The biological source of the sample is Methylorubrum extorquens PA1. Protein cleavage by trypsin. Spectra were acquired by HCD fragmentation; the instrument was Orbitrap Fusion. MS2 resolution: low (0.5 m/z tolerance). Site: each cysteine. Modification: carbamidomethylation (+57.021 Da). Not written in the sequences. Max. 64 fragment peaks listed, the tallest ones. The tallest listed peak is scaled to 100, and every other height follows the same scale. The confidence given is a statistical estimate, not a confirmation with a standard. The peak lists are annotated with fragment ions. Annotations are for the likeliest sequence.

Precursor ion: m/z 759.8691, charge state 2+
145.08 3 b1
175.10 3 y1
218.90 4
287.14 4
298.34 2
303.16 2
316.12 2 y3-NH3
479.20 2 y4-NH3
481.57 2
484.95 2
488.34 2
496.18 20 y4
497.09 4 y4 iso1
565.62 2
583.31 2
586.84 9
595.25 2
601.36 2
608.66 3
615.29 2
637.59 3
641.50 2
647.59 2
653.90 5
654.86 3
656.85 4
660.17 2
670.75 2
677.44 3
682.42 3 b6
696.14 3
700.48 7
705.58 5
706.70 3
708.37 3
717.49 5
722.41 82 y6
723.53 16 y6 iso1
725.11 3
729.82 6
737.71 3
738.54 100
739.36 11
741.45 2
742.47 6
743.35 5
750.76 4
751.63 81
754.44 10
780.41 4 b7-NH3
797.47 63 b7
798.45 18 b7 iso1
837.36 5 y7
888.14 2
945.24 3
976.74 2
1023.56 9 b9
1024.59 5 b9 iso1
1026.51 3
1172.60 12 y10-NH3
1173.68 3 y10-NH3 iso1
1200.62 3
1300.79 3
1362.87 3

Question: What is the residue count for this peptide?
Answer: Residue count: 13.

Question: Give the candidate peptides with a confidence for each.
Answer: [Carbamyl]-TGQPVRDPEYGTR 85%

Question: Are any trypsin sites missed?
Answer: The peptide has 1, after R6.

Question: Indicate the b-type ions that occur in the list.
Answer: b1, b6, b7 and b9.

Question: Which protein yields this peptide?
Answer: Methanol dehydrogenase, alpha subunit (mxaF, A0A1P8QPB7), residues 392 to 404 (shared; other genes: 1).